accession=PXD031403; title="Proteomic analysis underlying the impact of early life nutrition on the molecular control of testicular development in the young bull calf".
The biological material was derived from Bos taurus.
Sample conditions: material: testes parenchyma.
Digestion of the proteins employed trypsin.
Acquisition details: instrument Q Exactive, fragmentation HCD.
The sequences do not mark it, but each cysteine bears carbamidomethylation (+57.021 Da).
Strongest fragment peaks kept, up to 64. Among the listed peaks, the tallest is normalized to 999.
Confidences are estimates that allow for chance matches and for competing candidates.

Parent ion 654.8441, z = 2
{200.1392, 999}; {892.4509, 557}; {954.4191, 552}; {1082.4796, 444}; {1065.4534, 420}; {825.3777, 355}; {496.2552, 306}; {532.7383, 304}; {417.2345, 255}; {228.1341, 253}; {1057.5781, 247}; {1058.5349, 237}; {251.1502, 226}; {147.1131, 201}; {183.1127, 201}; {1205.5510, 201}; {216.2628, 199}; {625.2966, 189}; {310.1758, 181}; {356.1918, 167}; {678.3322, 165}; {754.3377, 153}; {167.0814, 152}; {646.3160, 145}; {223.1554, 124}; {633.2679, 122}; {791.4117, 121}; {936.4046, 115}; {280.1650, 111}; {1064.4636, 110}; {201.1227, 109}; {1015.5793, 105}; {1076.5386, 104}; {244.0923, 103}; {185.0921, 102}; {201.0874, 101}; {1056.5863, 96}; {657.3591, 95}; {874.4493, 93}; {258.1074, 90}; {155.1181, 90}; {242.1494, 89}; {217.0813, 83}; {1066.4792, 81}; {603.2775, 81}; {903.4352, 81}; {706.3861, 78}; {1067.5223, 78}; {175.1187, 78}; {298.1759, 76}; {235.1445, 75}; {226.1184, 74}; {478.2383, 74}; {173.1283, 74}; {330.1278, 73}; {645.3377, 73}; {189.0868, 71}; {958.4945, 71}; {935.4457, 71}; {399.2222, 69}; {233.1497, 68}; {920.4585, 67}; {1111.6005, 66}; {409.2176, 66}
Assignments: 233.1497 [y(2) +LT] | 417.2345 [y(4) +PS] | 409.2176 [b(4)] | 496.2552 [b(5) +S] | 706.3861 [b(7) +PL] | 892.4509 [b(9) +GE] | 1076.5386 [b(11) +PS] | 399.2222 [y(4)-H2O] | 478.2383 [b(5)-H2O] | 874.4493 [b(9)-H2O] | 1058.5349 [b(11)-H2O]
Best match: GIHTSPLGEPSLT (85%)
Calculated monoisotopic mass: 1307.6721 Da; Intensity explained: 18%; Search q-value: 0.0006; Source protein: Fibrinogen alpha chain (FGA, P02672); Residues: 602-614; Measured neutral mass: 1307.674 Da; Order not shown by the fragments: G1-T4, P6-L7, G8-E9, P10-S11, L12-T13